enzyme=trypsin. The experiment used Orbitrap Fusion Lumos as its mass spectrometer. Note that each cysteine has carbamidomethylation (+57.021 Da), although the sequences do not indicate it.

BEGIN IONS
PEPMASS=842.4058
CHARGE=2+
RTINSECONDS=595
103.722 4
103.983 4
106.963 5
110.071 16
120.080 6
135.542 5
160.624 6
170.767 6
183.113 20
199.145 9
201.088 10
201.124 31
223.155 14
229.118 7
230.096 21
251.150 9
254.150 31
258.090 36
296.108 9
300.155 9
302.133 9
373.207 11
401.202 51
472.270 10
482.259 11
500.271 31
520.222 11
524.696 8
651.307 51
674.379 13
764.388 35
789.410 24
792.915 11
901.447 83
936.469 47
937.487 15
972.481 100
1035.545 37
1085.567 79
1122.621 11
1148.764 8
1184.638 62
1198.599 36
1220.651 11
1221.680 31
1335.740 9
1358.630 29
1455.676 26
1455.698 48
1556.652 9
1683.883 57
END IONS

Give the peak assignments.
y5+ (674.379) | y6+ (789.410) | y7+ (936.469) | y8+ (1035.545) | y9+ (1198.599) | y10+ (1358.630) | y11+ (1455.698) | b2+ (229.118) | a2+ (201.124) | internal VPCY (520.222) | immonium F (120.080)

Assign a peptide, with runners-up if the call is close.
{"EVPCYVFDEELRK": "99%"}

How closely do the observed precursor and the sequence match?
Calculated m/z: 842.4060; error: -0.2 ppm.

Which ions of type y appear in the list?
y5, y6, y7, y8, y9, y10 and y11.